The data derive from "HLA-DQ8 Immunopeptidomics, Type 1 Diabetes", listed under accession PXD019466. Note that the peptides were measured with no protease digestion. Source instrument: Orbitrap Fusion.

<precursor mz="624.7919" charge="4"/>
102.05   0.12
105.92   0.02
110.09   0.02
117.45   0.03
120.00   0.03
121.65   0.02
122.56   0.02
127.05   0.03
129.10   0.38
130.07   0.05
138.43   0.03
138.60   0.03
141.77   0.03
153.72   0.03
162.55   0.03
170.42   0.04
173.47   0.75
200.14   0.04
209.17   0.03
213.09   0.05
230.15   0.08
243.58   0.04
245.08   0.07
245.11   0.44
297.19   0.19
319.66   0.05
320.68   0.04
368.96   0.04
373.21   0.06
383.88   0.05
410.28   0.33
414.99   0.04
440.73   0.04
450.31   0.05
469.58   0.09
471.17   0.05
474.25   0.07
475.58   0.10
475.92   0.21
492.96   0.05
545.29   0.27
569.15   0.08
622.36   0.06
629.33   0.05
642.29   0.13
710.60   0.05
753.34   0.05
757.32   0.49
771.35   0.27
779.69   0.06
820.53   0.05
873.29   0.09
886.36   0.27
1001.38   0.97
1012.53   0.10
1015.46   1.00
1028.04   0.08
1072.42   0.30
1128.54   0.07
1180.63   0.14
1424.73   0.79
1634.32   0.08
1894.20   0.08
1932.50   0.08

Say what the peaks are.
imm. E: 102.05
AK internal: 200.14
PD internal: 213.09
TK internal: 230.15
DE internal: 245.08
y2: 245.11
PAK internal: 297.19
y3: 373.21
PAKI internal: 410.28
PDEE internal: 471.17
y4: 474.25
y13³⁺: 475.58
y5: 545.29
b5: 642.29
b6: 757.32
b7: 886.36
b8: 1001.38
y9: 1015.46
b9: 1072.42
y10: 1128.54
y13: 1424.73

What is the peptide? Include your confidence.
KPDDWDEDAPAKIPDEEATKPE (very strong)

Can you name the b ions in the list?
b5, b6, b7, b8 and b9.

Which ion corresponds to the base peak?
It is y9 at m/z 1015.46: the last 9 residues (PDEEATKPE), charge 1+.